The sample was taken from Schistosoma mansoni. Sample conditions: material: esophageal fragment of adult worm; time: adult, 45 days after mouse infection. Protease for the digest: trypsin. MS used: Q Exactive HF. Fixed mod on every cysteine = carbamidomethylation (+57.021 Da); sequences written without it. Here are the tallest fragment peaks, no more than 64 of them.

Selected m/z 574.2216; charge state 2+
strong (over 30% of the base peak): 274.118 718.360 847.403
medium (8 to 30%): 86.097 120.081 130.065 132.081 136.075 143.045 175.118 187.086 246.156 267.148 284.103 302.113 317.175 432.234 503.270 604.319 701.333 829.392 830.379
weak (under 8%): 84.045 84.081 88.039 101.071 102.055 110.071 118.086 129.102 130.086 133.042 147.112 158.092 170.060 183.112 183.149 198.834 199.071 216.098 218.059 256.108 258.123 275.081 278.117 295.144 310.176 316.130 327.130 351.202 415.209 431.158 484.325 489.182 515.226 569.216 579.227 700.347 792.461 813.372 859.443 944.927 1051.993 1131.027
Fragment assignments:
- 118.086: y1
- 278.117: y2
- 579.227: y5
- 295.144: b2
- 569.216: b4
- 515.226: y5-CH4SO
- 267.148: a2
- 120.081: Imm-F
- 133.042: Imm-C(cam)
Candidate: FFCNPM[Oxidation]GCV 90%
Error: -0.9 ppm
Share of listed intensity explained: 9%
Bond coverage: 4 of 8
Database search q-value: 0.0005
Protein: Smp_200800 (G4V9Y2)
Residues: 94-102
Protein's organism: Schistosoma mansoni
Measured neutral mass: 1146.429 Da
Further peaks fit a co-eluting peptide: DWENTAWAR, charge 2, m/z 574.76; its peaks: y1 175.118, y2 246.156, b2 302.113, b3 431.158, y3 432.234, y4 503.270, y5 604.319, y6 718.360, y7 847.403